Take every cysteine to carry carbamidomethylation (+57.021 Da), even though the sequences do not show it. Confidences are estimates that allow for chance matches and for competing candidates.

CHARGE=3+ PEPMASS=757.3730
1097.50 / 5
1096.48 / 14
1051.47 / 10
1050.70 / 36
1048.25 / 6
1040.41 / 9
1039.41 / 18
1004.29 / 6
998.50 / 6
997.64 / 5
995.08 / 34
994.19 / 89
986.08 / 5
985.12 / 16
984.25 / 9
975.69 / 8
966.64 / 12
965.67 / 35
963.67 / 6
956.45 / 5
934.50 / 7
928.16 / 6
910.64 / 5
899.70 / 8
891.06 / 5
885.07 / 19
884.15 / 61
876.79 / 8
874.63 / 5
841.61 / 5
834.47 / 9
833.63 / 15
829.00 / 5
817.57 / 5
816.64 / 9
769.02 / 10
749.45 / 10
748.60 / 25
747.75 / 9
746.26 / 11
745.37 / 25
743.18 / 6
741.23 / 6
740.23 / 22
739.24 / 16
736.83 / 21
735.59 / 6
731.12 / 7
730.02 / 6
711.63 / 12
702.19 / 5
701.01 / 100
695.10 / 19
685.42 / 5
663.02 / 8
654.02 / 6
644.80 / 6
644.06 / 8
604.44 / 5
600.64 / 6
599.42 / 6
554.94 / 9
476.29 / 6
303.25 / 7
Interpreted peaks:
y2: 303.25
y9(2+): 554.94
y10(2+): 604.44
y11(2+): 654.02
y12(2+): 711.63
y13(2+): 769.02
y14(2+): 833.63
y15(2+): 884.15
y16(2+): 965.67
y17(2+): 994.19
y18(2+): 1050.70
y18(3+): 701.01
b18-H2O(2+): 975.69
b19-H2O(2+): 1039.41
Potential peptides: {"GILGYTEDDVVSQDFRGDKR": "99%"}
Elemental formula: C97H152N28O35
Calculated monoisotopic mass: 2269.0975 Da
Intensity explained: 46%
Bond coverage: 11 of 19
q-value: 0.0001
Order taken from the database: G1-I2, S12-D18, K19-R20

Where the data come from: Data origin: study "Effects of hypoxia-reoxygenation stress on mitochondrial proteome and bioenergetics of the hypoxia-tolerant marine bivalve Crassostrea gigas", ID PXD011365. Derived from Magallana gigas. Proteolytic enzyme: trypsin. The fragment scans are low resolution (about ±0.5 m/z).